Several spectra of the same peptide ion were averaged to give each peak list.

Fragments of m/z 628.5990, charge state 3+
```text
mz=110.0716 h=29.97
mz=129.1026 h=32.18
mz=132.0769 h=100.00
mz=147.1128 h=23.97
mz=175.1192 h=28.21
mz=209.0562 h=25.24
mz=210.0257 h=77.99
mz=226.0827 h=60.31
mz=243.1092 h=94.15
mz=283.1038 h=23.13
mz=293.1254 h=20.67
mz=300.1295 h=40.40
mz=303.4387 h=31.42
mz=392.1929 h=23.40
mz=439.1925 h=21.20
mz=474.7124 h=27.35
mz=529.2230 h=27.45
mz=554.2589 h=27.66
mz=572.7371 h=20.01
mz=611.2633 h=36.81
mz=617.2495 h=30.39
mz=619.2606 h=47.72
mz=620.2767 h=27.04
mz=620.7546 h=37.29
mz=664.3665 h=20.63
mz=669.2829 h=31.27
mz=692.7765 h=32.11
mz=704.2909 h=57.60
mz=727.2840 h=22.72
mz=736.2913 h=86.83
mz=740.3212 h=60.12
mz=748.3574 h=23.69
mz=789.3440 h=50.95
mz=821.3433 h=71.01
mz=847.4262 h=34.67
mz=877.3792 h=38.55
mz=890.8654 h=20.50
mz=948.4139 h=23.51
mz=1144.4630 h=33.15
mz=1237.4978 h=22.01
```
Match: NQGLSM[+15.9949]SSDAHADEYSR
Conf.: confident, 99%
Could also be: -
Modifications: oxidation on M6
Elemental formula: C74H114N24O32S
Monoisotopic mass: 1882.7752 Da
Order taken from the database: N1-Q2, E14-S16
Identified fragments:
```text
mz=110.0716 h=29.97 ion=imm H
mz=129.1026 h=32.18 ion=?
mz=132.0769 h=100.00 ion=?
mz=147.1128 h=23.97 ion=?
mz=175.1192 h=28.21 ion=y1
mz=209.0562 h=25.24 ion=?
mz=210.0257 h=77.99 ion=?
mz=226.0827 h=60.31 ion=b2-NH3
mz=243.1092 h=94.15 ion=b2
mz=283.1038 h=23.13 ion=b3-NH3
mz=293.1254 h=20.67 ion=?
mz=300.1295 h=40.40 ion=b3
mz=303.4387 h=31.42 ion=?
mz=392.1929 h=23.40 ion=?
mz=439.1925 h=21.20 ion=y7++
mz=474.7124 h=27.35 ion=y8++
mz=529.2230 h=27.45 ion=?
mz=554.2589 h=27.66 ion=y4
mz=572.7371 h=20.01 ion=b11++
mz=611.2633 h=36.81 ion=?
mz=617.2495 h=30.39 ion=?
mz=619.2606 h=47.72 ion=y11++
mz=620.2767 h=27.04 ion=?
mz=620.7546 h=37.29 ion=?
mz=664.3665 h=20.63 ion=?
mz=669.2829 h=31.27 ion=y5
mz=692.7765 h=32.11 ion=y12++
mz=704.2909 h=57.60 ion=y13-CH4SO++
mz=727.2840 h=22.72 ion=y13-H2O++
mz=736.2913 h=86.83 ion=y13++
mz=740.3212 h=60.12 ion=y6
mz=748.3574 h=23.69 ion=?
mz=789.3440 h=50.95 ion=?
mz=821.3433 h=71.01 ion=b8
mz=847.4262 h=34.67 ion=?
mz=877.3792 h=38.55 ion=y7
mz=890.8654 h=20.50 ion=?
mz=948.4139 h=23.51 ion=y8
mz=1144.4630 h=33.15 ion=b11
mz=1237.4978 h=22.01 ion=y11
```

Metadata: The sample analysed here came from Escherichia coli. Fragmentation: HCD.